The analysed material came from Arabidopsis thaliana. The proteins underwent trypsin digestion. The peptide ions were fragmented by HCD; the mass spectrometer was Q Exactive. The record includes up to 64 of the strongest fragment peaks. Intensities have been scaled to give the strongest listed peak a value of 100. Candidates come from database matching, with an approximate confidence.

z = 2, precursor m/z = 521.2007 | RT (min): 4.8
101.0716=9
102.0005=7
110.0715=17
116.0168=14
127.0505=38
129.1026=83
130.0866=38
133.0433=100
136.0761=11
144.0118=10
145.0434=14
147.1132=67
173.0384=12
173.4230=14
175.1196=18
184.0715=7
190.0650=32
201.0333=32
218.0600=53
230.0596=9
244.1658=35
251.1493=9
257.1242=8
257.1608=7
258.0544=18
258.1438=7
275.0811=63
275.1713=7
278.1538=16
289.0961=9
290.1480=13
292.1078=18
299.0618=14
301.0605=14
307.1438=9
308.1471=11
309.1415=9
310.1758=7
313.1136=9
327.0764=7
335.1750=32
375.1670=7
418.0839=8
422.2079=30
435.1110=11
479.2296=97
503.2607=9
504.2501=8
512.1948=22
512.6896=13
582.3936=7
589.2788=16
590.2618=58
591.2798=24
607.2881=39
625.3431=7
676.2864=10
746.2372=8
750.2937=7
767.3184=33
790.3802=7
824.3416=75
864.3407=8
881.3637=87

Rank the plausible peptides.
#1 C(+57.02)GGC(+57.02)QGSGMK (prob. 99%)

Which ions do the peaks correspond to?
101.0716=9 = imm. Q
102.0005=7 = ?
110.0715=17 = ?
116.0168=14 = ?
127.0505=38 = ?
129.1026=83 = y1-H2O
130.0866=38 = y1-NH3
133.0433=100 = a1
136.0761=11 = ?
144.0118=10 = ?
145.0434=14 = ?
147.1132=67 = y1
173.0384=12 = ?
173.4230=14 = ?
175.1196=18 = ?
184.0715=7 = ?
190.0650=32 = a2
201.0333=32 = ?
218.0600=53 = b2
230.0596=9 = ?
244.1658=35 = ?
251.1493=9 = ?
257.1242=8 = ?
257.1608=7 = ?
258.0544=18 = ?
258.1438=7 = ?
275.0811=63 = b3
275.1713=7 = ?
278.1538=16 = y2
289.0961=9 = int C(+57.02)Q
290.1480=13 = ?
292.1078=18 = ?
299.0618=14 = ?
301.0605=14 = ?
307.1438=9 = ?
308.1471=11 = ?
309.1415=9 = ?
310.1758=7 = ?
313.1136=9 = ?
327.0764=7 = ?
335.1750=32 = y3
375.1670=7 = ?
418.0839=8 = ?
422.2079=30 = y4
435.1110=11 = b4
479.2296=97 = y5
503.2607=9 = ?
504.2501=8 = ?
512.1948=22 = parent-H2O(2+)
512.6896=13 = parent-NH3(2+)
582.3936=7 = ?
589.2788=16 = y6-H2O
590.2618=58 = y6-NH3
591.2798=24 = ?
607.2881=39 = y6
625.3431=7 = ?
676.2864=10 = ?
746.2372=8 = b8-H2O
750.2937=7 = y7-NH3
767.3184=33 = y7
790.3802=7 = ?
824.3416=75 = y8
864.3407=8 = y9-NH3
881.3637=87 = y9

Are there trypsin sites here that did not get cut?
No.

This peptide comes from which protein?
Chaperone protein dnaJ 3 (ATJ3, Q94AW8), residues 164 to 173 (not unique: other genes encoding it, 3).

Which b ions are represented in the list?
b2, b3 and b4.